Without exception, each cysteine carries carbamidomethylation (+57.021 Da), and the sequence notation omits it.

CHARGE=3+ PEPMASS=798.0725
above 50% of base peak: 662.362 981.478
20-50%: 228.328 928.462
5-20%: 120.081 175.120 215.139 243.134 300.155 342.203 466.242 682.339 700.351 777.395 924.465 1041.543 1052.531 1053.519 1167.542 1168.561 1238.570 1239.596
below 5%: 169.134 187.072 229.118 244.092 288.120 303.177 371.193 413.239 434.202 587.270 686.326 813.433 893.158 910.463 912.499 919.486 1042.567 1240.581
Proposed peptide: LEVSEAALDLIADAGFDPVYGAR, confident
Modified residues: none
Formula: C107H166N26O36
Error: -0.1 ppm
Intensity explained: 80%
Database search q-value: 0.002
Neutral mass: 2391.196 Da
Order taken from the database: L1-E2, S4-A7, P18-V19, G21-A22
Interpreted peaks: 175.12 = y1 +R, 303.18 = y3 +GA, 466.24 = y4 +Y, 662.36 = y6 +PV, 777.40 = y7 +D, 924.47 = y8 +F, 981.48 = y9 +G, 1052.53 = y10 +A, 1167.54 = y11 +D, 1238.57 = y12 +A, 243.13 = b2 +LE, 342.20 = b3 +V, 700.35 = b7, 813.43 = b8 +L, 928.46 = b9 +D, 1041.54 = b10 +L, 682.34 = b7-H2O, 910.46 = b9-H2O, 215.14 = a2, 187.07 = int. AD, 229.12 = int. EV, 244.09 = int. DAG, 288.12 = int. SEA, 300.16 = int. ALD, 371.19 = int. AALD, 413.24 = int. ALDL, 120.08 = Imm-F

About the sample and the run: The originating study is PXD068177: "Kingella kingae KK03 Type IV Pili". The specimen is from Kingella kingae PYKK081. Pili sheared from plate-grown bacteria, ultracentrifuged and ammonium sulfate precipitated; PreOmics iST in-solution LysC/trypsin digestion; nano UPLC on Orbitrap Exploris 480, data-dependent acquisition; MaxQuant search. Experimental condition: strain: KK03; genotype: wild type; material: purified type IV pili; medium: chocolate agar. The protein sample was treated with trypsin for digestion. MS used: Orbitrap Exploris 480.